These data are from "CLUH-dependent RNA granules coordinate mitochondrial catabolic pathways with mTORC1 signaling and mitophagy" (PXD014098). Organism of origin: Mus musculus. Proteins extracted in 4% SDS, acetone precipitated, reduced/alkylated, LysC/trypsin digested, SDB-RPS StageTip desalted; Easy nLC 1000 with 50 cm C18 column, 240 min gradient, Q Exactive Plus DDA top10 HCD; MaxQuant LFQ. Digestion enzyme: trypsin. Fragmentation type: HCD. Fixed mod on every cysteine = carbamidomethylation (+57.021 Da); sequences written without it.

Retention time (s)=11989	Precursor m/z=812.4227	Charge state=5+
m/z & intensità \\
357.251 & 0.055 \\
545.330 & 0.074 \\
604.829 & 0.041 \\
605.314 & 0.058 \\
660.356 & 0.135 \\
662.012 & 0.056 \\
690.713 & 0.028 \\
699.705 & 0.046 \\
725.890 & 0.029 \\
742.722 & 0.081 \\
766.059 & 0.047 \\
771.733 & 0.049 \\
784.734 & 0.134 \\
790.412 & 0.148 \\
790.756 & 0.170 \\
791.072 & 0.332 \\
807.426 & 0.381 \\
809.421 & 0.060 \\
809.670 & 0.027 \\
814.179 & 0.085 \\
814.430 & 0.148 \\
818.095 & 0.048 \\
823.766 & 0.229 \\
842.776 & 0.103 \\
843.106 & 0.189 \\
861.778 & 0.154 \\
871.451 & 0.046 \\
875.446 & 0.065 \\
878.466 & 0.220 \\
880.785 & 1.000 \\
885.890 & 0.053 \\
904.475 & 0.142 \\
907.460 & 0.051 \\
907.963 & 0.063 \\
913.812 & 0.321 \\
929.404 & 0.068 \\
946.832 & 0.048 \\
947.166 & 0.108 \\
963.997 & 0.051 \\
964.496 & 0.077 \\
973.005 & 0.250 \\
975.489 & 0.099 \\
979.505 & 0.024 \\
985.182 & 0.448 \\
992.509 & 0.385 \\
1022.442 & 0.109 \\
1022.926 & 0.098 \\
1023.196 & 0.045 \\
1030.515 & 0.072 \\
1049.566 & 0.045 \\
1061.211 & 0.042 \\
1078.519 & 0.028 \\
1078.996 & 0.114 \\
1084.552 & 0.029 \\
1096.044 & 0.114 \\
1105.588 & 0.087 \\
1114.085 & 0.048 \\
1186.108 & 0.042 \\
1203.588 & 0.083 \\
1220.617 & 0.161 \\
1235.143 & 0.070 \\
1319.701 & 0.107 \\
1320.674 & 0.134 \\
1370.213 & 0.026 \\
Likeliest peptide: MRLVQFQAPHLEEPHLGLESGVGGGVVDLNAFDSTLPK (prob. 99%)
Formula: C181H285N49O55S
Calculated monoisotopic mass: 4057.0731 Da
Intensity explained: 69%
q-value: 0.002
Taxon: Mus musculus
Observed mass: 4057.077 Da
Residues the ladder does not order: M1-H10, L11-E12, P14-H15, G21-V22, S34-T35, L36-K38
What each peak is:
y3	357.25
y5	545.33
b10++	604.83
b15+++	605.31
y6	660.36
b17+++	662.01
b18+++	699.71
b12++	725.89
b19+++	742.72
b20+++	771.73
b13++	790.41
y7	807.43
b22+++	823.77
b23+++	842.78
b23+++ M+1	843.11
b24+++	861.78
y8	878.47
b25+++	880.79
b15++	907.46
y19-H2O++	907.96
b26+++	913.81
b27+++	946.83
b27+++ M+1	947.17
b16++	964.00
b16++ M+1	964.50
y9-NH3	975.49
b28+++	985.18
y9	992.51
b31+++	1084.55
y10	1105.59
y23-H2O++	1114.09
y11-NH3	1203.59
y11	1220.62
b22++	1235.14
y12	1319.70
b25++	1320.67
b26++	1370.21